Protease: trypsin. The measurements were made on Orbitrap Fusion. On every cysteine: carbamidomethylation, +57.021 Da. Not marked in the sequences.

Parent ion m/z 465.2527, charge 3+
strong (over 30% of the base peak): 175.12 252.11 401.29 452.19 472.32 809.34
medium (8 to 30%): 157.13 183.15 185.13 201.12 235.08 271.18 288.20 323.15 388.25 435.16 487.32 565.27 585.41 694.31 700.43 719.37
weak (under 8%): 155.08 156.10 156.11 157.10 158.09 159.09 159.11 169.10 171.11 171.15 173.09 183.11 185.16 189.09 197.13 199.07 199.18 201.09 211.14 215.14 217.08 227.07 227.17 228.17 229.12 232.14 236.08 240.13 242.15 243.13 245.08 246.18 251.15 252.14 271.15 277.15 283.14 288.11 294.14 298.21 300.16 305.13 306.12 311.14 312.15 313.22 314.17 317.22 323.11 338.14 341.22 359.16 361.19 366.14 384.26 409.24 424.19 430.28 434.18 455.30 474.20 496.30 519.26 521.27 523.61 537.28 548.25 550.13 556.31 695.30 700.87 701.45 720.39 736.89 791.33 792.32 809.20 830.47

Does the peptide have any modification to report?
No, there is none to report.

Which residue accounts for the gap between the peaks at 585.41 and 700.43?
The spacing comes out at 115.02. That corresponds to aspartate (D), residue mass 115.03.

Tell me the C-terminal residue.
Arginine, symbol R.

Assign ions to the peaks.
y1 = 175.12; y2 = 288.20; y3 = 401.29; y4 = 472.32; y5 = 585.41; y6 = 700.43; b2 = 252.11; b3 = 323.15; b4 = 452.19; b5 = 565.27; b6 = 694.31; b7 = 809.34; y1-NH3 = 158.09; y2-NH3 = 271.18; y3-NH3 = 384.26; y4-NH3 = 455.30; b2-NH3 = 235.08; b3-H2O = 305.13; b3-NH3 = 306.12; b4-H2O = 434.18; b4-NH3 = 435.16; b5-NH3 = 548.25; b7-H2O = 791.33; b7-NH3 = 792.32; a4 = 424.19; a5 = 537.28; IA-CO internal = 157.13; AE-CO internal = 173.09; IA internal = 185.13; LL-CO internal = 199.18; AE internal = 201.09; DI-CO internal = 201.12; EI-CO internal = 215.14; ED-CO internal = 217.08; ED-H2O internal = 227.07; LL internal = 227.17; DI internal = 229.12; EI internal = 243.13; ED internal = 245.08; IAL internal = 298.21; DIA internal = 300.16; AEI internal = 314.17; HAE internal = 338.14

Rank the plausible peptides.
NHAEIEDIALLR, probability 0.99

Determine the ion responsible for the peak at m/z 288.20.
m/z 288.20 = y2; the last 2 residues (LR), charge 1+.